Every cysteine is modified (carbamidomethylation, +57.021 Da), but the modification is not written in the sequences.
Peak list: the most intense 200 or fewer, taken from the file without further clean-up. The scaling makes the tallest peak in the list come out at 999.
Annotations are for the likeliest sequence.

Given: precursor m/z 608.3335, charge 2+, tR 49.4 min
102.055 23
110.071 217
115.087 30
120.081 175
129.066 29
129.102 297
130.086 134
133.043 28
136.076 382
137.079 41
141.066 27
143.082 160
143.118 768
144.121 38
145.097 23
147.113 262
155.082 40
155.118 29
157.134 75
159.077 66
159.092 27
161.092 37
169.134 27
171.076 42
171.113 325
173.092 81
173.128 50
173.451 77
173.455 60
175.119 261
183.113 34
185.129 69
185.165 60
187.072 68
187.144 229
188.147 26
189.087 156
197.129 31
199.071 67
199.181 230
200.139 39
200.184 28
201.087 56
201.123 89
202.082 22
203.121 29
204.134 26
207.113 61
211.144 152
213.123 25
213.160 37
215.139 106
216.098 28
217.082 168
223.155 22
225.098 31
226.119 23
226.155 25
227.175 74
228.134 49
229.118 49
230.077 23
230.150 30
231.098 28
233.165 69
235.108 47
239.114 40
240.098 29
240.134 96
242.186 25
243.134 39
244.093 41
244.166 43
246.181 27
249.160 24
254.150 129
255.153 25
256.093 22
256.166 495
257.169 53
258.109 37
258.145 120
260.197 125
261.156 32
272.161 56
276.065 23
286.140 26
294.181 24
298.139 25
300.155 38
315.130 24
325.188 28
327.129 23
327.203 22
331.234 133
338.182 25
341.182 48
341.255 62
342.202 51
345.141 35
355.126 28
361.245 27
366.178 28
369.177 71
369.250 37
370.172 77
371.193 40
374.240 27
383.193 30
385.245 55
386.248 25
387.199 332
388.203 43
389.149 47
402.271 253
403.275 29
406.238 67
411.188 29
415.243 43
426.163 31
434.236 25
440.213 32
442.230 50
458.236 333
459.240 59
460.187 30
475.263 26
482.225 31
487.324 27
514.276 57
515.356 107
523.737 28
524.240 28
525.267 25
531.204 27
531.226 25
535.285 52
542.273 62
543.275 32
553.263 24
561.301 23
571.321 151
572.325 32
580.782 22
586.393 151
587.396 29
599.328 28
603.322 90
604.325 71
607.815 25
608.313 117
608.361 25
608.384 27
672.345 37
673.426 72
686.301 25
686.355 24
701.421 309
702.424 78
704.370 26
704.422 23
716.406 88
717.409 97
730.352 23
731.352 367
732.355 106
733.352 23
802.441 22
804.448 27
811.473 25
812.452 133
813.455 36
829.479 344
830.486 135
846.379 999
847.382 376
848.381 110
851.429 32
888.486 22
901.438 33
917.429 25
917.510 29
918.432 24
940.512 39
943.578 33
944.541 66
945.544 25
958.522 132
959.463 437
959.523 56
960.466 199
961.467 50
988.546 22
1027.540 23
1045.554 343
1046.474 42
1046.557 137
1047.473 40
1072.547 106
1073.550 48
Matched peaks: 147.113 = y1 | 260.197 = y2 | 331.234 = y3 | 402.271 = y4 | 515.356 = y5 | 586.393 = y6 | 701.421 = y7 | 829.479 = y8 | 415.243 = y8^2+ | 958.522 = y9 | 1045.554 = y10 | 171.113 = b2 | 258.145 = b3 | 129.102 = y1-H2O | 130.086 = y1-NH3 | 242.186 = y2-H2O | 385.245 = y4-NH3 | 811.473 = y8-H2O | 812.452 = y8-NH3 | 406.238 = y8-H2O^2+ | 940.512 = y9-H2O | 1027.540 = y10-H2O | 514.276 = y10-H2O^2+ | 240.134 = b3-H2O | 369.177 = b4-H2O | 143.118 = a2 | 230.150 = a3 | 599.328 = precursor-H2O^2+ | 256.166 = internal AIA | 300.155 = internal DAI | 315.130 = internal QDA | 327.129 = internal SEQ-H2O | 327.203 = internal AIAA | 345.141 = internal SEQ | 369.250 = internal IAAL | 371.193 = internal DAIA | 102.055 = imm E | 144.121 = a2 13C | 257.169 = internal AIA 13C | 386.248 = y4-NH3 13C | 403.275 = y4 13C | 587.396 = y6 13C | 702.424 = y7 13C | 813.455 = y8-NH3 13C | 830.486 = y8 13C | 959.523 = y9 13C | 1046.557 = y10 13C
Candidate peptides:
* GLSEQDAIAALK (99%)
Formula: C52H90N14O19
Theoretical neutral mass: 1214.6507 Da
Precursor error: +1.5 ppm
Explained intensity: 35%
Order not fixed by the main ion series: G1-L2

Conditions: Organisms in this study: Sulfurospirillum multivorans and Sulfurospirillum cavolei NBRC 109482. Digestion enzyme: trypsin. Peptides were fragmented with HCD and the spectra were recorded on Orbitrap Fusion.